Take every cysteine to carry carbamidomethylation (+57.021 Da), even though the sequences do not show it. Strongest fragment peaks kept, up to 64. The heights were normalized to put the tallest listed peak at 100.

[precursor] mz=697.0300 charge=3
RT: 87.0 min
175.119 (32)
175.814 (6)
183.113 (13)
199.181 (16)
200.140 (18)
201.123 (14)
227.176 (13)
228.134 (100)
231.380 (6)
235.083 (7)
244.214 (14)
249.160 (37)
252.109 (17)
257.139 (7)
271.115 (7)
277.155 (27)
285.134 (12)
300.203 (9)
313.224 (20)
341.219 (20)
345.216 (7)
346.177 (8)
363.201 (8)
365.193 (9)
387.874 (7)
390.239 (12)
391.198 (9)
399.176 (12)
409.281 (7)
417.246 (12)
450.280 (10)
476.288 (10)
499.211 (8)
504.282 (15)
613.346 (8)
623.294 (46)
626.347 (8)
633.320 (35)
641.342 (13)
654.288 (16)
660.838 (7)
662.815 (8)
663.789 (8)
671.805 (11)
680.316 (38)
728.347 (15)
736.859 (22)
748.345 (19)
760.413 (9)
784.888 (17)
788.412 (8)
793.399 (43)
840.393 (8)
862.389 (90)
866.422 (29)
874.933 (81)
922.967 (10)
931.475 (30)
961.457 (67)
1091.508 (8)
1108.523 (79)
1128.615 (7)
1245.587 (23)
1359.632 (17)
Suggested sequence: GGLLYLLNHFVNDSELER
Assignment confidence: secure, 99%
Chemical formula: C94H145N25O29
Precursor error: +2.0 ppm
Intensity explained: 82%
Backbone bonds with an ion: 13 of 17
Observed mass: 2088.068 Da
Matched peaks:
* 175.119 = y1
* 199.181 = LL-CO internal
* 200.140 = a3
* 227.176 = LL internal
* 228.134 = b3
* 249.160 = LY-CO internal
* 252.109 = NH internal
* 257.139 = HF-CO internal
* 277.155 = LY internal
* 285.134 = HF internal
* 313.224 = a4
* 341.219 = b4
* 365.193 = LNH internal
* 390.239 = LLY internal
* 399.176 = NHF internal
* 417.246 = y3
* 476.288 = a5
* 504.282 = b5
* 623.294 = y10(2+)
* 633.320 = y5
* 671.805 = y11-NH3(2+)
* 680.316 = y11(2+)
* 728.347 = y12-NH3(2+)
* 736.859 = y12(2+)
* 748.345 = y6
* 784.888 = y13-NH3(2+)
* 793.399 = y13(2+)
* 862.389 = y7
* 866.422 = y14-NH3(2+)
* 874.933 = y14(2+)
* 922.967 = y15-NH3(2+)
* 931.475 = y15(2+)
* 961.457 = y8
* 1091.508 = y9-NH3
* 1108.523 = y9
* 1128.615 = b10
* 1245.587 = y10
* 1359.632 = y11

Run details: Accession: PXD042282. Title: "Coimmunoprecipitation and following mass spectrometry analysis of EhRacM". The sample is from Entamoeba histolytica HM-1:IMSS. The sample: strain: HM-1:IMSS; material: trophozoites; genotype: HA-EhRacM overexpression; treatment: DSP crosslinking; medium: BIS medium; extract: anti-HA co-immunoprecipitation eluate. Proteins were digested with trypsin. Mass spectrometer: Orbitrap Fusion Lumos.